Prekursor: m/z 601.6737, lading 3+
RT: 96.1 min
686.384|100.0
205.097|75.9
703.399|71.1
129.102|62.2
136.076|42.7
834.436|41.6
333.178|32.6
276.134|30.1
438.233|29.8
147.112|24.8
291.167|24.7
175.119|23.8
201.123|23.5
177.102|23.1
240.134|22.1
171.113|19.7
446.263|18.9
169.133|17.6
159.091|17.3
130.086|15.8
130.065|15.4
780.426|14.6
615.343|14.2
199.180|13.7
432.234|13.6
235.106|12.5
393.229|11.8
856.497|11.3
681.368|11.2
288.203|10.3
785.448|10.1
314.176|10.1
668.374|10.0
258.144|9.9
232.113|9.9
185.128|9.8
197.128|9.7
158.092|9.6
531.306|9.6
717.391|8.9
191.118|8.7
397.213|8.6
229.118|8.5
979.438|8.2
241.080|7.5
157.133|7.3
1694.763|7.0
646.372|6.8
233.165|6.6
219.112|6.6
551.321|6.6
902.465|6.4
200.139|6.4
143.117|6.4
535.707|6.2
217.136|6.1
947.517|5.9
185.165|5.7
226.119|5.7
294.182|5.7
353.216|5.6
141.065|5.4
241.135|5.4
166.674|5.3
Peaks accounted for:
| m/z | ion |
|---|---|
| 147.112 | y1 +K |
| 333.178 | y3 +GE |
| 446.263 | y4 +L |
| 646.372 | y6 +SL |
| 703.399 | y7 +G |
| 834.436 | y8 +M |
| 947.517 | y9 +L |
| 615.343 | b6 |
| 686.384 | b7 +A |
| 785.448 | b8 +V |
| 393.229 | b8(2+) |
| 856.497 | b9 +A |
| 129.102 | y1-18 |
| 130.086 | y1-17 |
| 258.144 | y2-18 |
| 226.119 | b2-17 |
| 397.213 | b4-18 |
| 668.374 | b7-18 |
Best match: NKTATVAVALMGSLLGEK
P(correct): 99%
Alternatives: nothing close
Modifications: none; Elemental formula: C78H139N21O25S; Calculated monoisotopic mass: 1801.9972 Da; Mass error: +1.2 ppm; Intensity explained: 42%; Cleavages seen: 10 of 17; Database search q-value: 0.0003; Protein: Arginase (rocF, A0A0B6ALF5); Neutral mass: 1801.999 Da; Order not fixed by the main ion series: N1-V6, S13-L14, G16-E17
Another precursor seems to contribute: FGAFVEIFSGK (2+), giving b2 205.097, b3 276.134, y3 291.167, y4 438.233, y5 551.321

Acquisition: Source organism: Priestia megaterium NBRC 15308 = ATCC 14581. The study examines the expression of two isoleucyl-tRNA synthetase genes (ileS1, constitutive; ileS2, stress-induced and conferring mupirocin resistance) in Priestia megaterium. Cells were grown under control conditions and with mupirocin, and their proteomes were analysed. Sample conditions: strain: NBRC 15308 (ATCC 14581). Cleaved with trypsin. Acquisition instrument: Q Exactive.